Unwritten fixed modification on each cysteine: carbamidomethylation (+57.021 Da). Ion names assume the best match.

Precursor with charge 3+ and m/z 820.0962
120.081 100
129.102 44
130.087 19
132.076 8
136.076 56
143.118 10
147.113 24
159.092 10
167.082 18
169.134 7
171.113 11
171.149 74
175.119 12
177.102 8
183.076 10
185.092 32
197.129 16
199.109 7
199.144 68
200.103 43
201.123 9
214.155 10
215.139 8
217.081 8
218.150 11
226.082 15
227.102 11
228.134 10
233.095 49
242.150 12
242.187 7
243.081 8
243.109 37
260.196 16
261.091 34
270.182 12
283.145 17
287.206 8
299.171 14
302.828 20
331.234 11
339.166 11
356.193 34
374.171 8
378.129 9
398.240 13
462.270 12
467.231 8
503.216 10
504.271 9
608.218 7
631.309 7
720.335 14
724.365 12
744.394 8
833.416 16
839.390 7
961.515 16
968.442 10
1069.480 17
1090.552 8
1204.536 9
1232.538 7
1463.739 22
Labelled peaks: 120.081 -> immonium F | 129.102 -> y_1-H2O | 130.087 -> y_1-NH3 | 147.113 -> y_1 | 171.149 -> a_2 | 199.144 -> b_2 | 242.187 -> a_3 | 260.196 -> y_2 | 270.182 -> b_3 | 299.171 -> int(VAQ) | 356.193 -> int(QIN) | 374.171 -> int(PEF) | 398.240 -> b_4 | 503.216 -> int(EPEF) | 504.271 -> y_4 | 631.309 -> int(PEFEK) | 720.335 -> y_6 | 744.394 -> int(PEFEKL) | 833.416 -> y_7 | 961.515 -> y_8 | 1090.552 -> y_9 | 1463.739 -> y_12
Proposed peptide: VVAQINQLEPEFEKLTDDELK
How sure: secure, 99%
Chemical formula: C109H176N26O38
Monoisotopic mass: 2457.2639 Da
Share of listed intensity explained: 46%
Bonds covered: 11 of 20
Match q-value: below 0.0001
Organism: Proteus mirabilis
Residues the ladder does not order: I5-E9, P10-F12, T16-D17, D18-E19

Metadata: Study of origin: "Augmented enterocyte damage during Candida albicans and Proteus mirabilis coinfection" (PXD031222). Species listed for the study: Candida albicans and Proteus mirabilis HI4320. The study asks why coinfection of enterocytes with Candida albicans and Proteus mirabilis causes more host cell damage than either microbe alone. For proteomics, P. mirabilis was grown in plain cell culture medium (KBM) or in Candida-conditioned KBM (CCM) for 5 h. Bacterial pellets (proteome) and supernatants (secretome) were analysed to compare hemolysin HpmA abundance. Sample details: strain: HI4320; medium: KBM cell culture medium; treatment: none (unconditioned medium); time: 5 h. Digestion protease: trypsin. MS used: Q Exactive HF.